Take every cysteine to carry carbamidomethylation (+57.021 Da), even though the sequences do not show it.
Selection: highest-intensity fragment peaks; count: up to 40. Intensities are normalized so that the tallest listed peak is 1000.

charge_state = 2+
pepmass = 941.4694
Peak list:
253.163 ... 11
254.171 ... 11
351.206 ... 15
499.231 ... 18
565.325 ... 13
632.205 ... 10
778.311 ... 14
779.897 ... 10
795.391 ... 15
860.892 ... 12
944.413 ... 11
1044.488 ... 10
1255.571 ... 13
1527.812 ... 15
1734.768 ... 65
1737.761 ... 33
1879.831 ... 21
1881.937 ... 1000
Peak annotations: y3 at 351.206, y5 at 565.325, b2-NH3 at 253.163, precursor at 1881.937
Ranked matches:
* IRPGEQEQYESTIGFK (about even, 60%)
Precursor neutral mass: 1880.924 Da

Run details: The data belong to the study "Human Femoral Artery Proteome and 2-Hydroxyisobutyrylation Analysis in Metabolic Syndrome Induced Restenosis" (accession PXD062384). Origin (species): Homo sapiens. Protease: trypsin. Analysis was carried out on timsTOF Pro. Fragment peaks have been charge-reduced to 1+ wherever their charge could be determined.